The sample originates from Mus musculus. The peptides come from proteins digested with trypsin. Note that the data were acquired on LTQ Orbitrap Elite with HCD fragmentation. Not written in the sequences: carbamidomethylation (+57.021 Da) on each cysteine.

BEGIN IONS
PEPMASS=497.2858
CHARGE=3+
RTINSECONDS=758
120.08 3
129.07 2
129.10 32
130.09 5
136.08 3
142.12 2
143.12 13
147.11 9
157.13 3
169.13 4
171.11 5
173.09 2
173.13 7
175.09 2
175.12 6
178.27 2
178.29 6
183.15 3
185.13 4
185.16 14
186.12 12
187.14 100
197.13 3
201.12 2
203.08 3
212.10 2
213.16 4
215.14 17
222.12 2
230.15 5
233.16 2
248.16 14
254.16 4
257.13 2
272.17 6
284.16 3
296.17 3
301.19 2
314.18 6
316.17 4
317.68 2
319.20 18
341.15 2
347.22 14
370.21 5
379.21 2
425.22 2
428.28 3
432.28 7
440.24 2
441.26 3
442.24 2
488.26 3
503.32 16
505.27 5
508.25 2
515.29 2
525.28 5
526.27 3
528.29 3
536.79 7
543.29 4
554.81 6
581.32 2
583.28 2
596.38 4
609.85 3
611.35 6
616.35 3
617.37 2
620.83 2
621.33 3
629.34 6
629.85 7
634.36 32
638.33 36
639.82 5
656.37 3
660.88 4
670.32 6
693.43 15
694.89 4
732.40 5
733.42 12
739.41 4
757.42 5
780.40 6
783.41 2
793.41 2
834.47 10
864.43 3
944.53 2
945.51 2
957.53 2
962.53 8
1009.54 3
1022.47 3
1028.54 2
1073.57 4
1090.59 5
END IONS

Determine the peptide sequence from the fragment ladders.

A neutral mass of 1488.836 Da follows from the precursor at m/z 497.2858 with charge 3+.

y-ion series, C-terminus onward, starting at 19.018 (water plus a proton):
y1 147.11: +128.09 = K
y2 248.16: +101.05 = T
y3 319.20: +71.04 = A
y4 432.28: +113.08 = L/I
y5 503.32: +71.04 = A
y6 634.36: +131.04 = M
y7 733.42: +99.06 = V
y8 834.47: +101.05 = T
y9 962.53: +128.06 = Q
y10 1090.59: +128.06 = Q
Delta mass, final y ion to intact peptide (MH+): 399.25 = an unassigned stretch

b ladder, read from the N-terminal end, beginning with a proton (1.007):
b2 215.14: +214.13 = a gap consistent with L/I + T
b(n) 656.37: +441.23 = an unassigned stretch
b(n) 757.42: +101.05 = T

b 215.14 plus y 1090.59 differs from the neutral mass plus two protons by 185.12 = a gap consistent with G + K

The steps fix [214.13][185.12]QQTVMALATK, where a mass stands for residues that they leave open. Read L as L or I.

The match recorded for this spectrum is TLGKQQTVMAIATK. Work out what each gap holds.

214.13 = TL (calculated 214.132)
185.12 = GK (calculated 185.116)
Calculated mass 1488.833 Da; observed 1488.836 Da.

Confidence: 99%
Peaks accounted for:
ion	m/z
y1-H2O	129.10
y1-NH3	130.09
internal LG-CO	143.12
y1	147.11
internal AI-CO	157.13
internal LG	171.11
internal AT	173.09
internal TV-CO	173.13
internal MA-CO	175.09
internal AI	185.13
internal GK	186.12
a2	187.14
b2-H2O	197.13
internal TV	201.12
internal MA	203.08
b2	215.14
y2-H2O	230.15
y2	248.16
internal QQ	257.13
y3-H2O	301.19
internal GKQ	314.18
internal MAI	316.17
y6 2+	317.68
y3	319.20
b7-H2O 2+	370.21
b7 2+	379.21
y4	432.28
internal GKQQ	442.24
y5	503.32
y10-H2O 2+	536.79
y11 2+	609.85
y6-H2O	616.35
y12-H2O 2+	629.34
y12-NH3 2+	629.85
y6	634.36
b6	656.37
y13 2+	694.89
y7	733.42
b7-H2O	739.41
b7	757.42
y8	834.47
y9-H2O	944.53
y9-NH3	945.51
y9	962.53
y10-NH3	1073.57
y10	1090.59